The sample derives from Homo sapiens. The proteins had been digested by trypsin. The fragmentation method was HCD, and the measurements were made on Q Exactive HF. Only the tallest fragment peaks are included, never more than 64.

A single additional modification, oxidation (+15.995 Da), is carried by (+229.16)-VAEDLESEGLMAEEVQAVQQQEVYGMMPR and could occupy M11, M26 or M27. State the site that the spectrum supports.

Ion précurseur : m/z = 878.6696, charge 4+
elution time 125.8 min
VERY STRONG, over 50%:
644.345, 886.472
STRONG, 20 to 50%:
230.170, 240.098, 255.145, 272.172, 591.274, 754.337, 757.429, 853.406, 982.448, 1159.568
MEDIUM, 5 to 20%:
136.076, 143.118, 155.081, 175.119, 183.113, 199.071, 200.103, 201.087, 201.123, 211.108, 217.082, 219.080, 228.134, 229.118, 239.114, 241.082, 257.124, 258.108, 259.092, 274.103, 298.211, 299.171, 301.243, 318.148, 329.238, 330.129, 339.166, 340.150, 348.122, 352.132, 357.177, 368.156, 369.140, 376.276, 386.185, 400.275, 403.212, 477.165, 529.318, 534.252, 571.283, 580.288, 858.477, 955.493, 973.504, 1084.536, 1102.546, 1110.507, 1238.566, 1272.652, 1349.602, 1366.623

The ions y5 at 591.274, y6 at 754.337 and y7 at 853.406 fit M11 and not M26. Evidence: y5 at 591.274, y6 at 754.337 and y7 at 853.406. Fits M11. Does not fit M27. The modified site is M11, giving (+229.16)-VAEDLESEGLM(+15.99)AEEVQAVQQQEVYGMMPR.

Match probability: 99%
Assigned peaks: y1 175.119 | y2 272.172 | y3 403.212 | y4 534.252 | y5 591.274 | y6 754.337 | y7 853.406 | y8 982.448 | y9 1110.507 | y10 1238.566 | y11 1366.623 | b1 329.238 | b2 400.275 | b3 529.318 | b4 644.345 | b5 757.429 | b6 886.472 | b7 973.504 | b8 1102.546 | b9 1159.568 | b10 1272.652 | y2-NH3 255.145 | y3-NH3 386.185 | y11-NH3 1349.602 | b7-H2O 955.493 | b8-H2O 1084.536 | a1 301.243 | a6 858.477 | internal ES-H2O 199.071 | internal QA 200.103 | internal AE 201.087 | internal DL-CO 201.123 | internal ES 217.082 | internal M(+15.99)A 219.080 | internal VQ 228.134 | internal DL 229.118 | internal QE-H2O 240.098 | internal EE-H2O 241.082 | internal QQ 257.124 | internal QE 258.108 | internal EE 259.092 | internal SEG 274.103 | internal VQA 299.171 | internal GLM(+15.99) 318.148 | internal AEE 330.129 | internal EVQ-H2O 339.166 | internal M(+15.99)AE 348.122 | internal YGM 352.132 | internal EVQ 357.177 | internal M(+15.99)AEE 477.165 | imm(Y) 136.076 | cleaved tag 230.170